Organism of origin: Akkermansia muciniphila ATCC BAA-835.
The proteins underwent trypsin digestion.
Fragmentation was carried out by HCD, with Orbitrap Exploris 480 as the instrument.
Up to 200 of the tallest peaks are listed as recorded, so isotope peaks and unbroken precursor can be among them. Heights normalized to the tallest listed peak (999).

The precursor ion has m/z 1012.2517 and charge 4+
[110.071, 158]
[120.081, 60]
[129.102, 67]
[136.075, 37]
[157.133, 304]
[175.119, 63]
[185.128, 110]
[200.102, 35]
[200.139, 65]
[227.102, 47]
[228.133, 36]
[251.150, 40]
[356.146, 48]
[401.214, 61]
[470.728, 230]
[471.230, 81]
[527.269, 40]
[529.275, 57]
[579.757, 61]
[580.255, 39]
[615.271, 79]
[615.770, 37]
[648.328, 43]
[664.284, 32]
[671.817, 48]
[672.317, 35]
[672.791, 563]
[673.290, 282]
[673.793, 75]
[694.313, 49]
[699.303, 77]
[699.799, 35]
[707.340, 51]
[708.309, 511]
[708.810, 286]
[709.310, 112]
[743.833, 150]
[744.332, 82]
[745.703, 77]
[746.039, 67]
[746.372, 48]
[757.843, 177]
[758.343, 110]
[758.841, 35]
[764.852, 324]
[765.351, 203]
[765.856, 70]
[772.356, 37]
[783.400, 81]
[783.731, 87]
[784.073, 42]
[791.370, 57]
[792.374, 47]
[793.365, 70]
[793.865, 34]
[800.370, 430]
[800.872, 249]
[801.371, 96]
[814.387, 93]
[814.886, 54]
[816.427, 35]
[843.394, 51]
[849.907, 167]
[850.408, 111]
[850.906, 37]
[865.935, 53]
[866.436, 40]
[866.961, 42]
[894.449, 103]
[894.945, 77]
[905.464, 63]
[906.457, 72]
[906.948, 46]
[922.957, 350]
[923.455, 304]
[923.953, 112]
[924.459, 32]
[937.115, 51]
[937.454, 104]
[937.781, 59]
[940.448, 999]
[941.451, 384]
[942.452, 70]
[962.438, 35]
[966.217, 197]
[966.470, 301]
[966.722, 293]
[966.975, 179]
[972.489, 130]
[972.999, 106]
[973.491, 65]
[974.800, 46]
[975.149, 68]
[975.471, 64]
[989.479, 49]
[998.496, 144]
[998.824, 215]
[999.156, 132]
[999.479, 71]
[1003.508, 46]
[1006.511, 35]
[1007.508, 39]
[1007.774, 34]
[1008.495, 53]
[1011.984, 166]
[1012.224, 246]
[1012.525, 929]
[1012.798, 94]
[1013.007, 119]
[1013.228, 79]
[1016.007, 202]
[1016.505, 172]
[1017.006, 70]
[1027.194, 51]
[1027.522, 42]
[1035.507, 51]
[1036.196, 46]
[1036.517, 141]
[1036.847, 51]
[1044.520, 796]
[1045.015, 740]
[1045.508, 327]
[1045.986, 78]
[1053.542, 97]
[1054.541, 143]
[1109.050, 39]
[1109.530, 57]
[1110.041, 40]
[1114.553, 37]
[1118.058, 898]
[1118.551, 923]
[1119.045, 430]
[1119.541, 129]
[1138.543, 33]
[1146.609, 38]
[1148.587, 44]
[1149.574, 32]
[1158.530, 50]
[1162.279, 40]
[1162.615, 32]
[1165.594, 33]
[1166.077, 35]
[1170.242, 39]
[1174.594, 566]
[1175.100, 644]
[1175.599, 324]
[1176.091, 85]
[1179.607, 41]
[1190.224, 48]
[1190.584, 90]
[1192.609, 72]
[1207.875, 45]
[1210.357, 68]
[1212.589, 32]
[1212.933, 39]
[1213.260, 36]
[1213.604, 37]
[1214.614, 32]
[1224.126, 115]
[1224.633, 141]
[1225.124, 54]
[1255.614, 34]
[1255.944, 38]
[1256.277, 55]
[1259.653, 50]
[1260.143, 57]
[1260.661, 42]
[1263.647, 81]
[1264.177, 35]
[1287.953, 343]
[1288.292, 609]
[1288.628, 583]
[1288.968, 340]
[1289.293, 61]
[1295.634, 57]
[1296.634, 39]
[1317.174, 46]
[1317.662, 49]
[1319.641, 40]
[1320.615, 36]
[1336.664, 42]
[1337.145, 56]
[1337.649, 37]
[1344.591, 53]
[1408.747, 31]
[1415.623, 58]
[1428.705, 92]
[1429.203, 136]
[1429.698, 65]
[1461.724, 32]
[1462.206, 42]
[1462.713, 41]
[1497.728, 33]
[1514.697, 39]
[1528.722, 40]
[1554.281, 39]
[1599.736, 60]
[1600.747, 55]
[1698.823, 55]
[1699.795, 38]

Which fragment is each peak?
110.07 imm. H
120.08 imm. F
157.13 a2
175.12 y1
185.13 b2
227.10 internal-PE
251.15 internal-HL
356.15 internal-PEE
401.21 y3
470.73 y8 2+
471.23 y8 2+ isotope
527.27 y9 2+
529.28 y4
671.82 b12 2+
672.32 b12 2+ isotope
707.34 b13 2+
745.70 y20 3+
746.04 y20 3+ isotope
746.37 y20 3+ 2nd isotope
764.85 b14 2+
765.35 b14 2+ isotope
765.86 b14 2+ 2nd isotope
772.36 y6
783.40 y21 3+
783.73 y21 3+ isotope
784.07 y21 3+ 2nd isotope
791.37 b15-H2O 2+
800.37 b15 2+
800.87 b15 2+ isotope
801.37 b15 2+ 2nd isotope
816.43 y22 3+
843.39 y7
849.91 b16 2+
850.41 b16 2+ isotope
850.91 b16 2+ 2nd isotope
865.94 y14 2+
866.44 y14 2+ isotope
894.45 y15 2+
894.95 y15 2+ isotope
906.46 b17 2+
922.96 y16 2+
923.46 y16 2+ isotope
923.95 y16 2+ 2nd isotope
924.46 y16 2+ 3rd isotope
940.45 y8
941.45 y8 isotope
942.45 y8 2nd isotope
966.22 y35 4+
966.47 y35 4+ isotope
966.72 y35 4+ 2nd isotope
966.98 y35 4+ 3rd isotope
972.49 y17 2+
998.50 b28 3+
998.82 b28 3+ isotope
999.16 b28 3+ 2nd isotope
999.48 b19-H2O 2+
1007.51 y18-NH3 2+
1008.50 b19 2+
1016.01 y18 2+
1016.51 y18 2+ isotope
1017.01 y18 2+ 2nd isotope
1035.51 y9-H2O
1036.20 b29 3+
1036.52 y9-NH3
1044.52 y19 2+
1045.02 y19 2+ isotope
1045.51 y19 2+ 2nd isotope
1053.54 y9
1109.05 y20-H2O 2+
1109.53 y20-NH3 2+
1110.04 y20-NH3 2+ isotope
1118.06 y20 2+
1118.55 y20 2+ isotope
1119.05 y20 2+ 2nd isotope
1119.54 y20 2+ 3rd isotope
1149.57 b23-H2O 2+
1165.59 y21-H2O 2+
1166.08 y21-NH3 2+
1174.59 y21 2+
1175.10 y21 2+ isotope
1175.60 y21 2+ 2nd isotope
1176.09 y21 2+ 3rd isotope
1190.58 y10
1212.59 y33 3+
1212.93 y33 3+ isotope
1213.26 y33 3+ 2nd isotope
1213.60 y33 3+ 3rd isotope
1224.13 y22 2+
1224.63 y22 2+ isotope
1255.61 y34 3+
1255.94 y34 3+ isotope
1256.28 y34 3+ 2nd isotope
1259.65 y23 2+
1287.95 y35 3+
1288.29 y35 3+ isotope
1288.63 y35 3+ 2nd isotope
1288.97 y35 3+ 3rd isotope
1317.17 y24 2+
1319.64 y11
1428.71 b27 2+
1429.20 b27 2+ isotope
1429.70 b27 2+ 2nd isotope
1528.72 b14
1599.74 b15
1600.75 b15 isotope
1698.82 b16

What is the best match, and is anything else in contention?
{"ALPEETIRACEEADAVLFGSVGGPKWEHLPANEQPER": "99%"}